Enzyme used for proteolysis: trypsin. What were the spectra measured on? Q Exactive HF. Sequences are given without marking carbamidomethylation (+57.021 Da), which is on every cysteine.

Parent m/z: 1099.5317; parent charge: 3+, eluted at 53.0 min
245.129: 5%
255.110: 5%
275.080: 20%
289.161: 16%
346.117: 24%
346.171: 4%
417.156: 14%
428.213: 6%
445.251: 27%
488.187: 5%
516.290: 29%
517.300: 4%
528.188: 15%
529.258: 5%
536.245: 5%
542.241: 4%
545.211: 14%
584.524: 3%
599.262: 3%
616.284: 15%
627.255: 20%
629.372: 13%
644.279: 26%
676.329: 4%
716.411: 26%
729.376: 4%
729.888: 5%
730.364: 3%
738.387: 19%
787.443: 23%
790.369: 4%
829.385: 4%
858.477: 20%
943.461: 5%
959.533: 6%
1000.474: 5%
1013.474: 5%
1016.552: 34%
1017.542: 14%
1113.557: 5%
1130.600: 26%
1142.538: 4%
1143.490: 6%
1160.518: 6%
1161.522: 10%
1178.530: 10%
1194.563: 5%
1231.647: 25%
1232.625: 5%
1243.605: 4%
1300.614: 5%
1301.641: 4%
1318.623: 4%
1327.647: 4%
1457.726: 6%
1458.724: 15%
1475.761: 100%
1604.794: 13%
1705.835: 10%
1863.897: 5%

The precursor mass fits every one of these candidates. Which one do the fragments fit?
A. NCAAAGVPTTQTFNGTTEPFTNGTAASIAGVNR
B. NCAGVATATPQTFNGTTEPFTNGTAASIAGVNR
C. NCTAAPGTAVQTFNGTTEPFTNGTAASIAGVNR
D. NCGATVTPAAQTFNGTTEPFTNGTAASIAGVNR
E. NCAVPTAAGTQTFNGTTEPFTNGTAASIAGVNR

A, that is, NCAAAGVPTTQTFNGTTEPFTNGTAASIAGVNR.

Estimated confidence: fairly confident
Fragment matches:
| m/z | ion |
|---|---|
| 289.16 | y2 |
| 445.25 | y4 |
| 516.29 | y5 |
| 629.37 | y6 |
| 716.41 | y7 |
| 787.44 | y8 |
| 858.48 | y9 |
| 959.53 | y10 |
| 1016.55 | y11 |
| 1130.60 | y12 |
| 1231.65 | y13 |
| 1475.76 | y15 |
| 738.39 | y15^2 |
| 1604.79 | y16 |
| 1705.84 | y17 |
| 1863.90 | y19 |
| 1113.56 | y22^2 |
| 275.08 | b2 |
| 346.12 | b3 |
| 417.16 | b4 |
| 488.19 | b5 |
| 545.21 | b6 |
| 644.28 | b7 |
| 1457.73 | y15-H2O |
| 1458.72 | y15-NH3 |
| 729.38 | y15-H2O^2 |
| 1318.62 | y26-NH3^2 |
| 528.19 | b6-NH3 |
| 627.26 | b7-NH3 |
| 616.28 | a7 |
| 245.13 | int(PF) |
| 428.21 | int(PTTQ) |
| 529.26 | int(PTTQT) |
| 676.33 | int(PTTQTF) |